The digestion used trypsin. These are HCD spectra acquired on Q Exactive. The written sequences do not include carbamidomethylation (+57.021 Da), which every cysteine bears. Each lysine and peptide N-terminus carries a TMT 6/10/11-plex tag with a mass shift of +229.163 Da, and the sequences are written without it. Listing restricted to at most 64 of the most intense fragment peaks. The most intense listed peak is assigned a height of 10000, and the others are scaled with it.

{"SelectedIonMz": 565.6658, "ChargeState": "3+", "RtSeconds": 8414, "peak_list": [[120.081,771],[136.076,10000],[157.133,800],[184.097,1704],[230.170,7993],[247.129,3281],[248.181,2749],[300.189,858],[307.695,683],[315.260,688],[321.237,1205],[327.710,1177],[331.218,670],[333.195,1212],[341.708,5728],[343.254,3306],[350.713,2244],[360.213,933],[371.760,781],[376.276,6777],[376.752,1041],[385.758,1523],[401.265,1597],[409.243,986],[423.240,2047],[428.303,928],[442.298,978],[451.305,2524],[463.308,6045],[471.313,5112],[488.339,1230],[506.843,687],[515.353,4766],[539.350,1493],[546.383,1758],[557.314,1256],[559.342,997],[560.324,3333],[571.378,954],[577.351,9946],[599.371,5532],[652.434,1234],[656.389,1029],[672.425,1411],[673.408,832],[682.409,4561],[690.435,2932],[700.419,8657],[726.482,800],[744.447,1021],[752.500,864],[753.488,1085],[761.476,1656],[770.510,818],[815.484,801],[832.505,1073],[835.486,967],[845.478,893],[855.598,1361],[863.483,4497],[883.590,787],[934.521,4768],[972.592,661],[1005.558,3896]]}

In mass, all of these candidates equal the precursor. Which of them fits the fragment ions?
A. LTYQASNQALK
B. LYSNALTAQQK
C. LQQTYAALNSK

C fits best.

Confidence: 99%
What each peak is: y1 at 376.276, y2 at 463.308, y3 at 577.351, y4 at 690.435, y5 at 761.476, y6 at 832.505, b1 at 343.254, b2 at 471.313, b3 at 599.371, b4 at 700.419, b5 at 863.483, b6 at 934.521, b7 at 1005.558, y3-H2O at 559.342, y3-NH3 at 560.324, y4-H2O at 672.425, y4-NH3 at 673.408, y5-NH3 at 744.447, y6-NH3 at 815.484, b4-H2O at 682.409, b5-H2O at 845.478, a1 at 315.260, a3 at 571.378, a5 at 835.486, Y immonium at 136.076, tag ion at 230.170